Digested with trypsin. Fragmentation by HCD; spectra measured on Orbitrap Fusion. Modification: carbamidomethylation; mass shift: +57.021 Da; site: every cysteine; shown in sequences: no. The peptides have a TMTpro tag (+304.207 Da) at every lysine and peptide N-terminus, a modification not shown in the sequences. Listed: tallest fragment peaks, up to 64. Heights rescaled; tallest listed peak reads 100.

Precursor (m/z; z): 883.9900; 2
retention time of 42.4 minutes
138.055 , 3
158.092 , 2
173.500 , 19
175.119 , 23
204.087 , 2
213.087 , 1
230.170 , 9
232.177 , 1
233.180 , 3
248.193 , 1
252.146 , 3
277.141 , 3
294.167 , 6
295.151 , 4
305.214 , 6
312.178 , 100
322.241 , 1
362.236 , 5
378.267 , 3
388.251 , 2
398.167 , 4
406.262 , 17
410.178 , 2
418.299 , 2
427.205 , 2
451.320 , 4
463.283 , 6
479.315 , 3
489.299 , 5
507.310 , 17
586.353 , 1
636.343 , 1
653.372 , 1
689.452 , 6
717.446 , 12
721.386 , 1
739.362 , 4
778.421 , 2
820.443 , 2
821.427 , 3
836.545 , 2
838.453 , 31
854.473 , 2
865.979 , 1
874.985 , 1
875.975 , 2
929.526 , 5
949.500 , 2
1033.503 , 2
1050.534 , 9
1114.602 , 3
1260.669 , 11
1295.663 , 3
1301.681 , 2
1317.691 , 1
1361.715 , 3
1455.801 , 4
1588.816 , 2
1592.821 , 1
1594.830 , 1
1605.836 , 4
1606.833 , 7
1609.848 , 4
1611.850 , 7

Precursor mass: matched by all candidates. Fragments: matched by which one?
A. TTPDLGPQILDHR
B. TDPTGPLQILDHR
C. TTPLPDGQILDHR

C, peptide TTPLPDGQILDHR. Ion matches (b and y): 10 for A, 8 for B and 14 for C.

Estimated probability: 0.99
Marked peaks: 175.119 = y1, 312.178 = y2, 427.205 = y3, 653.372 = y5, 838.453 = y7, 1050.534 = y9, 1260.669 = y11, 1361.715 = y12, 406.262 = b1, 507.310 = b2, 717.446 = b4, 929.526 = b6, 1114.602 = b8, 1455.801 = b11, 158.092 = y1-NH3, 294.167 = y2-H2O, 295.151 = y2-NH3, 410.178 = y3-NH3, 636.343 = y5-NH3, 820.443 = y7-H2O, 821.427 = y7-NH3, 1033.503 = y9-NH3, 489.299 = b2-H2O, 586.353 = b3-H2O, 378.267 = a1, 479.315 = a2, 689.452 = a4, 874.985 = parent-H2O++, 213.087 = int. PD, 398.167 = int. PDGQ, 305.214 = intact tag